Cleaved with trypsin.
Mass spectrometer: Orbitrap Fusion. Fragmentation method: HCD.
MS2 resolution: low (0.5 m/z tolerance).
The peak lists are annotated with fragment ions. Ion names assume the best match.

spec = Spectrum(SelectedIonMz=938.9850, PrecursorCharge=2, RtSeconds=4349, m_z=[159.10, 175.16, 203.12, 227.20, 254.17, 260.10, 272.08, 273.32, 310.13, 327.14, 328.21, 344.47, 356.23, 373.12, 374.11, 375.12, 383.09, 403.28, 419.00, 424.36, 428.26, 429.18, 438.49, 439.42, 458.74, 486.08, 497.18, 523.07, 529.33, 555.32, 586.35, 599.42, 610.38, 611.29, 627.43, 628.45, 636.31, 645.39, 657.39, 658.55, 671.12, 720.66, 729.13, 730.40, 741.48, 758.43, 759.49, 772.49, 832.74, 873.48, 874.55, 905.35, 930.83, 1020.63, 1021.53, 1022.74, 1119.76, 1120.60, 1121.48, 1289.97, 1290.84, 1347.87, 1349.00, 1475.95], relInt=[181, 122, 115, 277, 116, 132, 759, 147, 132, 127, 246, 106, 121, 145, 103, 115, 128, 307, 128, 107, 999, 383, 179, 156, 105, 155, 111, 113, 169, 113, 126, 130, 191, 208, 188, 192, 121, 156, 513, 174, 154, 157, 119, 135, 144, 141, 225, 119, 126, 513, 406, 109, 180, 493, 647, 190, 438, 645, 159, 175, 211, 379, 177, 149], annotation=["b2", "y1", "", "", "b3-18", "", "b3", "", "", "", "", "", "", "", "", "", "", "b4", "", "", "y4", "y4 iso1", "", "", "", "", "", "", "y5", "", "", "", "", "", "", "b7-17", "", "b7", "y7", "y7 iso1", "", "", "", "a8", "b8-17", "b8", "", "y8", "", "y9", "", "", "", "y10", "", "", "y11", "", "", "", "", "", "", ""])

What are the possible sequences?
SALMQGGIVFTDGATPGVR
Posterior probability: 0.99
Alternative assignments: none

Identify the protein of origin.
Uncharacterized protein (TK0001_5214, A0A1P8QJT1), residues 51 to 69.